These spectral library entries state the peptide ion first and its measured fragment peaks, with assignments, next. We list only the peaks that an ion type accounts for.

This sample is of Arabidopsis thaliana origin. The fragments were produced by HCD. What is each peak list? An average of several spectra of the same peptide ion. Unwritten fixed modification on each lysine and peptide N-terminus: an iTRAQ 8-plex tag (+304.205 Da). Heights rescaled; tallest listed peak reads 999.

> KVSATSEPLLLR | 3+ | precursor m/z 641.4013
```
158.09 145 y1-NH3
175.12 999 y1
183.15 338 int. PL-CO
199.18 126 int. LL-CO
211.14 466 int. PL
227.10 71 int. EP
227.18 104 int. LL
271.18 161 y2-NH3
288.20 126 y2
305.21 165 cleaved tag
314.13 69 int. SEP
324.23 361 int. PLL
369.26 739 b1^2
384.26 133 y3-NH3
401.28 109 y3
418.79 179 b2^2
437.31 68 int. PLLL
453.30 111 b3-H2O^2
462.31 138 b3^2
497.82 105 b4^2
514.37 83 y4
539.34 67 b5-H2O^2
548.35 67 b5^2
582.86 96 b6-H2O^2
591.86 72 b6^2
594.40 157 y5-NH3
611.42 936 y5
656.39 166 b7^2
704.91 72 b8^2
705.41 82 b8^2 13C
827.50 146 y7
928.55 112 y8
999.58 110 y9
1086.61 239 y10
1185.68 174 y11
```
Confidence: 99%

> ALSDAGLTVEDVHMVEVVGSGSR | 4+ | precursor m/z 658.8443
```
110.07 999 imm H
173.13 506 int. LS-CO
175.12 247 y1
201.12 269 int. LS
376.25 950 b1
463.22 386 y5
489.33 255 b2
562.30 187 y6
691.39 686 b4
790.40 239 y8
819.44 535 b6
889.47 417 y9
1020.52 372 y10
```
Confidence: 99%

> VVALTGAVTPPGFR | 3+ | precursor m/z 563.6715
```
127.09 68 int. PG-CO
143.12 69 int. VA-CO
155.08 142 int. PG
158.09 88 y1-NH3
159.08 121 int. TG
171.11 145 int. VA
175.12 285 y1
201.12 84 int. VT
230.11 77 int. TGA
238.63 62 y4^2
287.16 84 y5^2
302.15 102 int. PGF
305.21 123 cleaved tag
376.28 140 a1
379.21 59 y3
404.28 999 b1
459.23 228 y4-NH3
475.35 68 a2
476.26 367 y4
503.35 746 b2
556.29 201 y5-NH3
573.31 455 y5
574.38 753 b3
674.36 183 y6
687.47 117 b4
```
Confidence: 99%

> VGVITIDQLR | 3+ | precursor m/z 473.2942
```
158.09 153 y1-NH3
175.12 359 y1
187.14 406 int. IT-CO
197.13 97 int. IT-H2O
215.14 110 int. IT
244.09 175 int. DQ
271.18 107 y2-NH3
288.20 56 y2
305.21 113 cleaved tag
330.17 41 int. TID
357.18 67 int. IDQ
376.28 110 a1
398.25 45 y3-H2O
399.23 55 y3-NH3
404.28 426 b1
416.26 390 y3
461.30 999 b2
531.29 331 y4
532.37 231 a3
560.37 308 b3
644.37 198 y5
673.45 53 b4
745.42 282 y6
```
Confidence: 99%